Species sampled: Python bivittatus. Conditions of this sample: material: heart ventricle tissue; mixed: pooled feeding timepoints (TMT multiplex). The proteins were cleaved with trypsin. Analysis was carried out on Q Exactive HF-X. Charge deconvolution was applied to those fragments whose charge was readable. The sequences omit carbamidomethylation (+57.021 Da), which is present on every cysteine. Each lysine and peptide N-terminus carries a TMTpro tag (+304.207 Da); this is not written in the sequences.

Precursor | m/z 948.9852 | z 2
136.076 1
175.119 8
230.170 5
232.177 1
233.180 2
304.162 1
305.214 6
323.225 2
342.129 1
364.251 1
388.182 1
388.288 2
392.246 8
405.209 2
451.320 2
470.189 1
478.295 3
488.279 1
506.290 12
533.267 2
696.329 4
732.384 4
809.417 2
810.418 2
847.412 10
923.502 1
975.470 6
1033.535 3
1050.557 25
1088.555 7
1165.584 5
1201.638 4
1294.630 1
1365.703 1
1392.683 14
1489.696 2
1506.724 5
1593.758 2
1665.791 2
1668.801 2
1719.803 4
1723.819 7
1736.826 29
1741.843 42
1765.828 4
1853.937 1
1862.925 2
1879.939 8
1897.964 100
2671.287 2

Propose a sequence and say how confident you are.
SNPEDQILYQTER
Certainty: 0.99

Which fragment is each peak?
175.119 -> y1 | 304.162 -> y2 | 405.209 -> y3 | 533.267 -> y4 | 696.329 -> y5 | 809.417 -> y6 | 1050.557 -> y8 | 1165.584 -> y9 | 1294.630 -> y10 | 392.246 -> b1 | 506.290 -> b2 | 732.384 -> b4 | 847.412 -> b5 | 975.470 -> b6 | 1088.555 -> b7 | 1201.638 -> b8 | 388.182 -> y3-NH3 | 1033.535 -> y8-NH3 | 488.279 -> b2-H2O | 364.251 -> a1 | 478.295 -> a2 | 342.129 -> internal PED | 470.189 -> internal PEDQ | 136.076 -> Y immonium | 305.214 -> cleaved tag

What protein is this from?
Malectin (MLEC, A0A9F2R390), residues 18 to 30.

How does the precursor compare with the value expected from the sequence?
theoretical_mz=948.9848; error=+0.5 ppm.

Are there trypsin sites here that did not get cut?
Missed cleavages: none.

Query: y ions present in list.
y1, y2, y3, y4, y5, y6, y8, y9 and y10.